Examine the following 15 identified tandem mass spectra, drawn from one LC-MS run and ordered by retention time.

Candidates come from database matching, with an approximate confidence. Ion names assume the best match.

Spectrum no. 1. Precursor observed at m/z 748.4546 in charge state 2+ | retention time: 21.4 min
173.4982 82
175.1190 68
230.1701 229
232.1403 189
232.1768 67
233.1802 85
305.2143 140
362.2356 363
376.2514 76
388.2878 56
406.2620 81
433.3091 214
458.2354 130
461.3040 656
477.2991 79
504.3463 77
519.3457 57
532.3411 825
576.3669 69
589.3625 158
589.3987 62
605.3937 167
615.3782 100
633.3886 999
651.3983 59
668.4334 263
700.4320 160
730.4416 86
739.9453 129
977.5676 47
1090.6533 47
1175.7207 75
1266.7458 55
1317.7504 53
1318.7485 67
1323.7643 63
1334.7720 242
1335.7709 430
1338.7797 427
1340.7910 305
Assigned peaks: 175.1190 y1 +R; 232.1403 y2 +G; 458.2354 y4 +PE; 977.5676 y6 +SK(tmtpro); 1090.6533 y7 +I; 406.2620 b1 +(tmtpro)-T; 519.3457 b2 +I; 739.9453 precursor-NH3(2+); 305.2143 cleaved tag
Sequences that fit:
1. (tmtpro)-TISK(tmtpro)PEGR | 90%
Molecular formula: C53[13C]14H116N14[15N]4O19 | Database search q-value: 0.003 | Order not fixed by the main ion series: S3-K4, P5-E6

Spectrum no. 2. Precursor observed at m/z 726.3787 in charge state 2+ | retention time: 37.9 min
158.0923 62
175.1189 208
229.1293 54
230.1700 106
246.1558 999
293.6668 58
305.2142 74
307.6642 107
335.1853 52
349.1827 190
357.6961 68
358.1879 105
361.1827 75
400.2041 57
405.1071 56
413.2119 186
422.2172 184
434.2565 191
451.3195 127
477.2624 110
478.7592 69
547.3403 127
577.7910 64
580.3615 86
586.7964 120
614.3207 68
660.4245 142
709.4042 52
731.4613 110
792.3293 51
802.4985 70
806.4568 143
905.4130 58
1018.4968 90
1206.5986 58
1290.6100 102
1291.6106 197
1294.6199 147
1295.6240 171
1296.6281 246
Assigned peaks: 175.1189 y1 +R; 246.1558 y2 +A; 361.1827 y3 +D; 792.3293 y7; 905.4130 y8 +L; 1018.4968 y9 +L; 434.2565 b1 +(tmtpro)-E; 547.3403 b2 +L; 660.4245 b3 +L; 731.4613 b4 +A; 802.4985 b5 +A; 1206.5986 b8 +C(cam)ED; 158.0923 y1-NH3; 229.1293 y2-NH3; 405.1071 int(C(cam)ED); 305.2142 cleaved tag
Sequences that fit:
1. (tmtpro)-ELLAAC(cam)EDAR | 99%
Molecular formula: C54[13C]7H103N15[15N]2O21S | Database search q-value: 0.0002 | Protein match: Spectrin, beta, non-erythrocytic 4 (Sptbn4, A0A0G2K677) | Species: Rattus norvegicus | Order not fixed by the main ion series: C6-E7

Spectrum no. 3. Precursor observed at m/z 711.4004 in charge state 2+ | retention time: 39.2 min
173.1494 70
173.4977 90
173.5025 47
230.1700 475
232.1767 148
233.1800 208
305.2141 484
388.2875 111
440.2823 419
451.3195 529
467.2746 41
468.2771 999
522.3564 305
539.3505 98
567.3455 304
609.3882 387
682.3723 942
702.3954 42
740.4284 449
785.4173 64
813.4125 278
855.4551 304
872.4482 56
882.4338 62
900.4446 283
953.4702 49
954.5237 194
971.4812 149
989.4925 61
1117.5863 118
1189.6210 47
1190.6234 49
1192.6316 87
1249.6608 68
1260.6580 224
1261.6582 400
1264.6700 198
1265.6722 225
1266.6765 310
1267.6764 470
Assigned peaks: 451.3195 y1 +K(tmtpro); 522.3564 y2 +A; 609.3882 y3 +S; 740.4284 y4 +M; 855.4551 y5 +D; 954.5237 y6 +V; 468.2771 b1 +(tmtpro)-Y; 567.3455 b2 +V; 682.3723 b3 +D; 813.4125 b4 +M; 900.4446 b5 +S; 971.4812 b6 +A; 882.4338 b5-H2O; 953.4702 b6-H2O; 440.2823 a1; 539.3505 a2; 785.4173 a4; 872.4482 a5; 702.3954 precursor-H2O(2+); 305.2141 cleaved tag
Sequences that fit:
1. (tmtpro)-YVDMSAK(tmtpro) | 99%
Molecular formula: C51[13C]14H106N10[15N]4O18S | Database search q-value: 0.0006 | Order not fixed by the main ion series: none

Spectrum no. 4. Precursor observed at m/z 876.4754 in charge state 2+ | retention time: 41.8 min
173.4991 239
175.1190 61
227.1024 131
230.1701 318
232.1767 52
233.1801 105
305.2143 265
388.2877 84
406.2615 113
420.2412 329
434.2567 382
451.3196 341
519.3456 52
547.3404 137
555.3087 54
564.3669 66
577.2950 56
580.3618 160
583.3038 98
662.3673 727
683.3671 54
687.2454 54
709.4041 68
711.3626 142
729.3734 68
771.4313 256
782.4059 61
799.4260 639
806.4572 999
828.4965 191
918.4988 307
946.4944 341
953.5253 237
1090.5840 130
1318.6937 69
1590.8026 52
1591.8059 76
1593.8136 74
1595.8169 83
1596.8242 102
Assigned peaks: 451.3196 y1 +K(tmtpro); 580.3618 y2 +E; 709.4041 y3 +E; 806.4572 y4 +P; 953.5253 y5 +F; 1090.5840 y6 +H; 1318.6937 y8 +LD; 434.2567 b1 +(tmtpro)-E; 547.3404 b2 +L; 662.3673 b3 +D; 799.4260 b4 +H; 946.4944 b5 +F; 406.2615 a1; 519.3456 a2; 771.4313 a4; 918.4988 a5; 227.1024 int(PE); 305.2143 cleaved tag
Sequences that fit:
1. (tmtpro)-ELDHFPEEK(tmtpro) | 99%
Molecular formula: C67[13C]14H124N14[15N]4O24 | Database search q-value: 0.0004 | Order not fixed by the main ion series: none

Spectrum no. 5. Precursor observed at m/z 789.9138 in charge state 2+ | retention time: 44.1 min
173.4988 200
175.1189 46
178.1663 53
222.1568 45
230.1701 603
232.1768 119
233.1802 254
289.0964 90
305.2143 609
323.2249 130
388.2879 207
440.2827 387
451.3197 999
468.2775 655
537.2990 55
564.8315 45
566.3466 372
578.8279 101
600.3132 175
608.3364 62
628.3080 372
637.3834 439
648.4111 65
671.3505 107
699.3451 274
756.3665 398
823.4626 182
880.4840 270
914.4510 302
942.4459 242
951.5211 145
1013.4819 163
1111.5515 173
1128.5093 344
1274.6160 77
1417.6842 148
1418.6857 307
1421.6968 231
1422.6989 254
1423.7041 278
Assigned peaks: 451.3197 y1 +K(tmtpro); 566.3466 y2 +D; 637.3834 y3 +A; 823.4626 y4 +W; 880.4840 y5 +G; 951.5211 y6 +A; 1111.5515 y7 +C(cam); 468.2775 b1 +(tmtpro)-Y; 628.3080 b2 +C(cam); 699.3451 b3 +A; 756.3665 b4 +G; 942.4459 b5 +W; 1013.4819 b6 +A; 1128.5093 b7 +D; 440.2827 a1; 600.3132 a2; 671.3505 a3; 914.4510 a5; 289.0964 int(C(cam)AG); 305.2143 cleaved tag
Sequences that fit:
1. (tmtpro)-YC(cam)AGWADK(tmtpro) | 99%
Molecular formula: C59[13C]14H109N13[15N]4O19S | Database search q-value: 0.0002 | Protein match: Aldehyde dehydrogenase 1A1 (Aldh1a1, P51647) | Species: Rattus norvegicus | Order not fixed by the main ion series: none

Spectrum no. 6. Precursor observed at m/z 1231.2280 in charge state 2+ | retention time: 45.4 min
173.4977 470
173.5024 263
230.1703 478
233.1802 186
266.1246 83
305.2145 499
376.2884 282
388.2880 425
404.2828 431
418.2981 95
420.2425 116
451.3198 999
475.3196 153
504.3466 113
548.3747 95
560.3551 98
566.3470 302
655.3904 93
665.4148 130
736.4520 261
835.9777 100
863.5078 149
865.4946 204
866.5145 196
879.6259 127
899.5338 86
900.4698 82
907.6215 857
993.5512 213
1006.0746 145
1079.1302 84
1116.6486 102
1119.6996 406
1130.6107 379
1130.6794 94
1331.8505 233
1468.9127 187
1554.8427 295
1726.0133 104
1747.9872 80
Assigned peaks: 451.3198 y1 +K(tmtpro); 566.3470 y2 +D; 665.4148 y3 +V; 736.4520 y4 +A; 865.4946 y5 +E; 993.5512 y6 +Q; 1130.6107 y7 +H; 1554.8427 y11; 404.2828 b1 +(tmtpro)-V; 475.3196 b2 +A; 907.6215 b3 +K(tmtpro); 1119.6996 b5 +PD; 1331.8505 b7 +LV; 1468.9127 b8 +H; 1726.0133 b10 +QE; 863.5078 b10(2+); 1006.0746 b13(2+) +AVD; 376.2884 a1; 879.6259 a3; 266.1246 int(HQ); 504.3466 int(AK(tmtpro)); 305.2145 cleaved tag
Sequences that fit:
1. (tmtpro)-VAK(tmtpro)PDLVHQEAVDK(tmtpro) | 99%
Molecular formula: C92[13C]21H188N22[15N]6O31 | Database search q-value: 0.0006 | Protein match: Microtubule-associated protein 2 (Map2, P15146) | Species: Rattus norvegicus | Order not fixed by the main ion series: P4-D5, L6-V7

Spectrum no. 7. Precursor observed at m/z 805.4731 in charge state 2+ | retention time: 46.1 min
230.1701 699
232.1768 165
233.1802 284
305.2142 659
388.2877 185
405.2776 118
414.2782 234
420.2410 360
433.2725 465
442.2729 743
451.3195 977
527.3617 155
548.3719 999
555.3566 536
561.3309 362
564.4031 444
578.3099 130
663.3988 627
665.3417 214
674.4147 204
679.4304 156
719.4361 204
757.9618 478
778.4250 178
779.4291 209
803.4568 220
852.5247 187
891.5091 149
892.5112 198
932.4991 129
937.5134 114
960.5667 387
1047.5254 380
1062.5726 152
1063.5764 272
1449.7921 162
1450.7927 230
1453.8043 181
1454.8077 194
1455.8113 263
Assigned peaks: 451.3195 y1 +K(tmtpro); 548.3719 y2 +P; 719.4361 y4 +GN; 420.2410 b1 +(tmtpro)-D; 578.3099 b3 +GT; 665.3417 b4 +S; 778.4250 b5 +L; 891.5091 b6 +L; 1062.5726 b8 +GN; 305.2142 cleaved tag
Sequences that fit:
1. (tmtpro)-DGTSLLGNPK(tmtpro) | 99%
Molecular formula: C58[13C]14H122N14[15N]4O22 | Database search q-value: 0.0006 | Protein match: Junctional adhesion molecule B (Jam2, Q3MHC0) | Species: Rattus norvegicus | Order not fixed by the main ion series: G2-T3, G7-N8

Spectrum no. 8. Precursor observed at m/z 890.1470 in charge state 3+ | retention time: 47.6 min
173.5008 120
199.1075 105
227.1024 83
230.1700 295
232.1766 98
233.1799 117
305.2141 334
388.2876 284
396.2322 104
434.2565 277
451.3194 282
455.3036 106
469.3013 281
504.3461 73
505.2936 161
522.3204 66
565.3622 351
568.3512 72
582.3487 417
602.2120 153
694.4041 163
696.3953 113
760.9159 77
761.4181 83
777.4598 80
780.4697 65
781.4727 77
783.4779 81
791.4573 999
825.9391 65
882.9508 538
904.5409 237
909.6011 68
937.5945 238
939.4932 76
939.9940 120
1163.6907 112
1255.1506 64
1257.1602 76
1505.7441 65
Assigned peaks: 451.3194 y1 +K(tmtpro); 565.3622 y2 +N; 694.4041 y3 +E; 791.4573 y4 +P; 396.2322 y4(2+); 904.5409 y5 +L; 1505.7441 y10; 434.2565 b1 +(tmtpro)-E; 505.2936 b2 +A; 937.5945 b3 +K(tmtpro); 469.3013 b3(2+); 1163.6907 b5 +PE; 582.3487 b5(2+); 696.3953 b7(2+) +PM; 760.9159 b8(2+) +E; 882.9508 b10(2+) +ED; 939.4932 b11(2+) +L; 909.6011 a3; 199.1075 int(PE-CO); 227.1024 int(PE); 504.3461 int(AK(tmtpro)); 602.2120 int(PMEED); 305.2141 cleaved tag; 761.4181 b8(2+)+i; 939.9940 b11(2+)+i
Sequences that fit:
1. (tmtpro)-EAK(tmtpro)PEPMEEDLPENK(tmtpro) | 99%
Molecular formula: C98[13C]21H193N21[15N]6O38S | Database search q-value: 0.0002 | Protein match: Stress-induced-phosphoprotein 1 (Stip1, O35814) | Species: Rattus norvegicus | Order not fixed by the main ion series: P4-E5, P6-M7, E9-D10

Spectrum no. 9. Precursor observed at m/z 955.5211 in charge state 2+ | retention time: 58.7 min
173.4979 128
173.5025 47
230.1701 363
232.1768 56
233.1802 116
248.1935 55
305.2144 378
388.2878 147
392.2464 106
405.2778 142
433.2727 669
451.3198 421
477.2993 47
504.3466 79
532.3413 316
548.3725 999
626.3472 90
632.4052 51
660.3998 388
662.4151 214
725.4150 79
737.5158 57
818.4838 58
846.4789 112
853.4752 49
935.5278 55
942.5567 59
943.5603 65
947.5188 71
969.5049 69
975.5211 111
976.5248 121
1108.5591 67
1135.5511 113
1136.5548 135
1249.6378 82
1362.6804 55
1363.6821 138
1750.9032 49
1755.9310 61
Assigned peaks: 451.3198 y1 +K(tmtpro); 548.3725 y2 +P; 662.4151 y3 +N; 935.5278 y5 +C(cam)I; 433.2727 b1 +(tmtpro)-Q; 532.3413 b2 +V; 660.3998 b3 +Q; 846.4789 b4 +W; 975.5211 b5 +E; 1135.5511 b6 +C(cam); 1362.6804 b8 +IN; 405.2778 a1; 504.3466 a2; 632.4052 a3; 818.4838 a4; 305.2144 cleaved tag; 976.5248 b5+i; 1136.5548 b6+i
Sequences that fit:
1. (tmtpro)-QVQWEC(cam)INPK(tmtpro) | 99%
Molecular formula: C73[13C]14H138N18[15N]4O23S | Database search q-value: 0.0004 | Protein match: Copine 4 (Cpne4, A0ABK0LVU1) | Species: Rattus norvegicus | Order not fixed by the main ion series: none

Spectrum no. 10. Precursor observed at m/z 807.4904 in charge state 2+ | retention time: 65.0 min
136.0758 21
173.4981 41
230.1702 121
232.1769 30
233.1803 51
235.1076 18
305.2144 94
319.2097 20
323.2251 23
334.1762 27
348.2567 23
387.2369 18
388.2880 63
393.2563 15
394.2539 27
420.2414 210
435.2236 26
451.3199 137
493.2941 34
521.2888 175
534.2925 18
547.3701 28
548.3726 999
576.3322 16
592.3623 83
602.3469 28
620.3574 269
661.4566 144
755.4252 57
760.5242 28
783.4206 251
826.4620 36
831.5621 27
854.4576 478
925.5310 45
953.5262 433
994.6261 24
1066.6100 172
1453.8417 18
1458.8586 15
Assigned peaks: 451.3199 y1 +K(tmtpro); 548.3726 y2 +P; 661.4566 y3 +I; 760.5242 y4 +V; 831.5621 y5 +A; 994.6261 y6 +Y; 420.2414 b1 +(tmtpro)-D; 521.2888 b2 +T; 620.3574 b3 +V; 783.4206 b4 +Y; 854.4576 b5 +A; 953.5262 b6 +V; 1066.6100 b7 +I; 602.3469 b3-H2O; 493.2941 a2; 592.3623 a3; 755.4252 a4; 826.4620 a5; 925.5310 a6; 235.1076 int(YA); 334.1762 int(VYA); 435.2236 int(TVYA); 136.0758 immonium Y; 305.2144 cleaved tag
Sequences that fit:
1. (tmtpro)-DTVYAVIPK(tmtpro) | 99%
Molecular formula: C63[13C]14H126N12[15N]4O20 | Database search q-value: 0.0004 | Protein match: ATP synthase mitochondrial F1 complex assembly factor 1 (Predicted), isoform CRA_a (Atpaf1, A6JZ48) | Species: Rattus norvegicus | Order not fixed by the main ion series: none

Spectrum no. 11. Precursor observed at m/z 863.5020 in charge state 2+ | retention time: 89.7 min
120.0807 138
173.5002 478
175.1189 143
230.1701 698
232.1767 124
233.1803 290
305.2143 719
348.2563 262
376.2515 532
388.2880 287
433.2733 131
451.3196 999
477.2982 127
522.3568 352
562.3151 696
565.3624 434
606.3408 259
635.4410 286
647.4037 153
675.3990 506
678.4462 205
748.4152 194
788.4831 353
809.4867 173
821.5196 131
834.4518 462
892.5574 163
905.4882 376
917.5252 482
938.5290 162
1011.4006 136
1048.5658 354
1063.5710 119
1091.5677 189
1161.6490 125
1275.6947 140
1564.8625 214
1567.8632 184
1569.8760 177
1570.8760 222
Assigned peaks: 451.3196 y1 +K(tmtpro); 565.3624 y2 +N; 678.4462 y3 +I; 809.4867 y4 +M; 938.5290 y5 +E; 376.2515 b1 +(tmtpro)-A; 433.2733 b2 +G; 562.3151 b3 +E; 675.3990 b4 +I; 788.4831 b5 +I; 917.5252 b6 +E; 1048.5658 b7 +M; 1161.6490 b8 +I; 1275.6947 b9 +N; 348.2563 a1; 647.4037 a4; 305.2143 cleaved tag
Sequences that fit:
1. (tmtpro)-AGEIIEMINK(tmtpro) | 99%
Molecular formula: C64[13C]14H134N14[15N]4O22S | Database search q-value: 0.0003 | Protein match: Nucleoside diphosphate kinase homolog 7 (Nme7, Q9QXL7) | Species: Rattus norvegicus | Order not fixed by the main ion series: none

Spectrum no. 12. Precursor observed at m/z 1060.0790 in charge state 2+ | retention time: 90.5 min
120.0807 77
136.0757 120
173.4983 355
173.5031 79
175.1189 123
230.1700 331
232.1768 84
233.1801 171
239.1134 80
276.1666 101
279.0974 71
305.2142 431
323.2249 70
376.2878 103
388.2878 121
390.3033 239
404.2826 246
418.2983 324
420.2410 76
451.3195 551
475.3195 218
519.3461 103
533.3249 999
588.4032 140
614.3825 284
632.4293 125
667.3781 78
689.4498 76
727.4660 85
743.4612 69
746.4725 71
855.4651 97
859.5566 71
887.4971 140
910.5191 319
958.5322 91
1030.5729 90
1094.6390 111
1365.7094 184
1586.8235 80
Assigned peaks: 451.3195 y1 +K(tmtpro); 614.3825 y2 +Y; 727.4660 y3 +I; 887.4971 y4 +C(cam); 958.5322 y5 +A; 1586.8235 y11; 418.2983 b1 +(tmtpro)-L; 533.3249 b2 +D; 743.4612 b4 +PL; 1030.5729 b7 +TGE; 390.3033 a1; 136.0757 immonium Y; 305.2142 cleaved tag
Sequences that fit:
1. (tmtpro)-LDPLTGEMAC(cam)IYK(tmtpro) | 90%
Molecular formula: C82[13C]14H157N17[15N]4O27S2 | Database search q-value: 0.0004 | Protein match: Oxysterol-binding protein (Osbp2, D3ZHG4) | Species: Rattus norvegicus | Order not fixed by the main ion series: P3-L4, T5-E7

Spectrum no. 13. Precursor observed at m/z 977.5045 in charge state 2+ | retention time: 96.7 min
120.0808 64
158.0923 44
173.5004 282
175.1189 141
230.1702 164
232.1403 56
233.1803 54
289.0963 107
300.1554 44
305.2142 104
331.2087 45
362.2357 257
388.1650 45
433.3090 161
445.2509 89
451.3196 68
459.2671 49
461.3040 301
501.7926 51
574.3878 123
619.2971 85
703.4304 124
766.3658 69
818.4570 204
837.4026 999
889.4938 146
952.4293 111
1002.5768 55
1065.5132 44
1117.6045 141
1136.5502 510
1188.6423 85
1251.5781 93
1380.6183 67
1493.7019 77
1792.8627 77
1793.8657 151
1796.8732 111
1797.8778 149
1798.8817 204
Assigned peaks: 175.1189 y1 +R; 232.1403 y2 +G; 331.2087 y3 +V; 459.2671 y4 +Q; 619.2971 y5 +C(cam); 766.3658 y6 +F; 837.4026 y7 +A; 952.4293 y8 +D; 1065.5132 y9 +L; 1136.5502 y10 +A; 1251.5781 y11 +D; 1380.6183 y12 +E; 1493.7019 y13 +L; 362.2357 b1 +(tmtpro)-G; 461.3040 b2 +V; 574.3878 b3 +L; 703.4304 b4 +E; 818.4570 b5 +D; 889.4938 b6 +A; 1002.5768 b7 +L; 1117.6045 b8 +D; 1188.6423 b9 +A; 158.0923 y1-NH3; 433.3090 a2; 289.0963 int(C(cam)Q); 300.1554 int(DAL); 388.1650 int(C(cam)QV); 120.0808 immonium F; 305.2142 cleaved tag
Sequences that fit:
1. (tmtpro)-GVLEDALDAFC(cam)QVGR | 99%
Molecular formula: C78[13C]7H137N21[15N]2O27S | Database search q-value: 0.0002 | Protein match: Solute carrier family 35 member F6 (Slc35f6, Q5RKH7) | Species: Rattus norvegicus | Order not fixed by the main ion series: none

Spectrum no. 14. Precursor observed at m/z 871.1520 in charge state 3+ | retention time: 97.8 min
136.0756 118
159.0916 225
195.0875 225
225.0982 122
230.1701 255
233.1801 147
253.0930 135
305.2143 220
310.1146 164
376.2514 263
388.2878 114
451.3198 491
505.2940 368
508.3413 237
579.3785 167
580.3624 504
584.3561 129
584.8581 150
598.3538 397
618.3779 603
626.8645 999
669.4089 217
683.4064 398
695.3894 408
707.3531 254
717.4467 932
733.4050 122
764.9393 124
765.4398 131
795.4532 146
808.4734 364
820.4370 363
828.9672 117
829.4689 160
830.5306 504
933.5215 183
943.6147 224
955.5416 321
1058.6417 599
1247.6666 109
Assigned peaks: 451.3198 y1 +K(tmtpro); 580.3624 y2 +E; 695.3894 y3 +D; 808.4734 y4 +L; 955.5416 y5 +F; 376.2514 b1 +(tmtpro)-A; 505.2940 b2 +E; 618.3779 b3 +L; 717.4467 b4 +V; 830.5306 b5 +L; 943.6147 b6 +L; 1058.6417 b7 +D; 598.3538 b8(2+) +H; 626.8645 b9(2+) +G; 683.4064 b10(2+) +L; 764.9393 b11(2+) +Y; 828.9672 b12(2+) +Q; 195.0875 int(HG); 225.0982 int(DH-CO); 253.0930 int(DH); 310.1146 int(DHG); 136.0756 immonium Y; 305.2143 cleaved tag; 765.4398 b11(2+)+i; 829.4689 b12(2+)+i
Sequences that fit:
1. (tmtpro)-AELVLLDHGLYQFLDEK(tmtpro) | 90%
Molecular formula: C109[13C]14H193N23[15N]4O34 | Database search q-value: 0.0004 | Protein match: AarF domain containing kinase 5 (Adck5, G3V9I7) | Species: Rattus norvegicus | Order not fixed by the main ion series: none

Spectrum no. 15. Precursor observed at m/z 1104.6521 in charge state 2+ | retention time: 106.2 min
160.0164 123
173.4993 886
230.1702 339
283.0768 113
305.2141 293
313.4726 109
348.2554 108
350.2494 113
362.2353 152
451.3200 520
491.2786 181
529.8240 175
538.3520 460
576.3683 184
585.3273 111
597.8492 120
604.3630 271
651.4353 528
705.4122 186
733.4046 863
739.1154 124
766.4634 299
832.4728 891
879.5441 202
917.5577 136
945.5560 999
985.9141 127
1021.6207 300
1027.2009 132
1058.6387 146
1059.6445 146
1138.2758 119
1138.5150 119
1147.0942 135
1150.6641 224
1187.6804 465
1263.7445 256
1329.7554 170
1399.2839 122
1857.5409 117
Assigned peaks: 451.3200 y1 +K(tmtpro); 538.3520 y2 +S; 651.4353 y3 +L; 766.4634 y4 +D; 879.5441 y5 +I; 1021.6207 y7 +AA; 1150.6641 y8 +E; 1263.7445 y9 +L; 362.2353 b1 +(tmtpro)-G; 491.2786 b2 +E; 604.3630 b3 +L; 733.4046 b4 +E; 832.4728 b5 +V; 945.5560 b6 +L; 1058.6387 b7 +L; 1187.6804 b8 +E; 1329.7554 b10 +AA; 576.3683 a3; 705.4122 a4; 917.5577 a6; 305.2141 cleaved tag; 1059.6445 b7+i
Sequences that fit:
1. (tmtpro)-GELEVLLEAAIDLSK(tmtpro) | 99%
Molecular formula: C87[13C]14H172N18[15N]4O31 | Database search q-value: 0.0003 | Protein match: ubiquitinyl hydrolase 1 (Usp9x, A0A0G2K2C7) | Species: Rattus norvegicus | Order not fixed by the main ion series: none

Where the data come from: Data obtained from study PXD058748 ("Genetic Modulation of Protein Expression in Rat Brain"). In terms of species, the sample is from Rattus norvegicus. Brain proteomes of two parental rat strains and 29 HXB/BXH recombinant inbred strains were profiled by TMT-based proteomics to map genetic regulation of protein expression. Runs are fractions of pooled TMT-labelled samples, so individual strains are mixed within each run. Recorded for this sample: material: whole brain. Proteins were cut into peptides with trypsin. Peptides were fragmented with HCD and the spectra were recorded on Orbitrap Fusion.